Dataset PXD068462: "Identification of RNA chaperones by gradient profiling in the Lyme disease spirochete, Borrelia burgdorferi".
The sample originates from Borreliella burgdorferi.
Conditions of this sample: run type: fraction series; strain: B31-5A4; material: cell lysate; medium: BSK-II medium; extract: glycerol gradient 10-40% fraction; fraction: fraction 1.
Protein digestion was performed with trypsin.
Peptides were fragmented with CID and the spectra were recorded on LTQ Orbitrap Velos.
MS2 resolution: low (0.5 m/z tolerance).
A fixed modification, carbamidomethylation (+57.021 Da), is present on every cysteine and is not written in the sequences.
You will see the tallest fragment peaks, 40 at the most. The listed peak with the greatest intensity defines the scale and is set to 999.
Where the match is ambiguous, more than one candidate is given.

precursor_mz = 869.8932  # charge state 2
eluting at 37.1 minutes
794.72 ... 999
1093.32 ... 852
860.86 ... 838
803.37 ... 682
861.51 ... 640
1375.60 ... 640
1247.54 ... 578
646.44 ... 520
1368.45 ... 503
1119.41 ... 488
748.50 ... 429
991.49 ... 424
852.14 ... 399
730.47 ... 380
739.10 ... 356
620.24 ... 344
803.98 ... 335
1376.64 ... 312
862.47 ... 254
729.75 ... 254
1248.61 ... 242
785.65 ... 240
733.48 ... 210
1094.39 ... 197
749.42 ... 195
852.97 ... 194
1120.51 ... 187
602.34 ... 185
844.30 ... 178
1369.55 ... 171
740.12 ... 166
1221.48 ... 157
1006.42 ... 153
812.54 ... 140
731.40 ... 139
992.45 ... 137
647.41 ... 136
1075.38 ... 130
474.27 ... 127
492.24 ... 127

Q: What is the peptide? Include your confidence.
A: IEKFQSEEQQQTED
Confidence in the match: secure, 99%
Close rivals: nothing close

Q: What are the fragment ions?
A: 474.27 [y4-H2O], 492.24 [y4], 620.24 [y5], 646.44 [b5], 647.41 [b5 M+1], 733.48 [b6], 739.10 [b12^2], 748.50 [y6], 749.42 [y6 M+1], 803.37 [b13^2], 844.30 [b7-H2O], 860.86 [precursor-H2O^2], 991.49 [b8], 992.45 [b8 M+1], 1006.42 [y8], 1075.38 [y9-H2O], 1093.32 [y9], 1094.39 [y9 M+1], 1119.41 [b9], 1120.51 [b9 M+1], 1221.48 [y10], 1247.54 [b10], 1248.61 [b10 M+1], 1368.45 [y11], 1369.55 [y11 M+1], 1375.60 [b11], 1376.64 [b11 M+1]

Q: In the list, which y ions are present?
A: y4, y5, y6, y8, y9, y10 and y11.

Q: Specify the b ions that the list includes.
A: b5, b6, b8, b9, b10, b11, b12 and b13.

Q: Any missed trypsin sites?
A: Number missed: 1, directly after K3.

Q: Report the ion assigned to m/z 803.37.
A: What appears at m/z 803.37 is b13^2, namely the first 13 residues (IEKFQSEEQQQTE), charge 2+.